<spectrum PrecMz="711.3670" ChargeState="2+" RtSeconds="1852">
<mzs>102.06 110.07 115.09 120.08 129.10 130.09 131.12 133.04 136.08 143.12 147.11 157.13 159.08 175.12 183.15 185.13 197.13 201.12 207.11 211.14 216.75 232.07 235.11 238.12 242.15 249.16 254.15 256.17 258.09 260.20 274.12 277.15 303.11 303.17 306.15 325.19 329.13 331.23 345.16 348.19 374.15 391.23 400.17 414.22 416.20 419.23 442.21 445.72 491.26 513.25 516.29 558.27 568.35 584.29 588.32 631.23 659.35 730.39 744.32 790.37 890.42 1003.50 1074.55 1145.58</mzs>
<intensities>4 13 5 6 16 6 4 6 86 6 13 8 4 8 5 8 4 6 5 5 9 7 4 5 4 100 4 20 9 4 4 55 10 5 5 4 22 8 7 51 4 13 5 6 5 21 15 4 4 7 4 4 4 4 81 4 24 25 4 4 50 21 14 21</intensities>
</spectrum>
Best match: YIAAIC(cam)AAPC(cam)ALK - high, 99%
Formula: C63H104N16O17S2
Calculated monoisotopic mass: 1420.7207 Da
Matched intensity: 82%
Cleavages seen: 11 of 12
Taxon: Echinococcus multilocularis
Residues the ladder does not order: Y1-I2
Matched peaks: 129.10: y1-H2O+ | 130.09: y1-NH3+ | 133.04: imm C(cam) | 136.08: imm Y | 147.11: y1+ | 157.13: int IA-CO | 185.13: int IA | 232.07: int C(cam)A | 249.16: a2+ | 256.17: int IAA | 258.09: int PC(cam) | 260.20: y2+ | 274.12: int IC(cam) | 277.15: b2+ | 303.11: int C(cam)AA | 329.13: int APC(cam) | 331.23: y3+ | 345.16: int AIC(cam) | 348.19: b3+ | 391.23: a4+ | 400.17: int C(cam)AAP | 416.20: int AAIC(cam) | 419.23: b4+ | 442.21: int PC(cam)AL | 445.72: y8++ | 491.26: y4+ | 588.32: y5+ | 659.35: y6+ | 730.39: y7+ | 890.42: y8+ | 1003.50: y9+ | 1074.55: y10+ | 1145.58: y11+

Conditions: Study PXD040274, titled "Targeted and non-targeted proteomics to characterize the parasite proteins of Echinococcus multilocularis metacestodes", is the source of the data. Source species: Echinococcus multilocularis. Experimental condition: material: metacestode vesicle tissue; method: nanoLC C18, Q Exactive, data-dependent label-free. For digestion, trypsin was used. Fragmentation | HCD.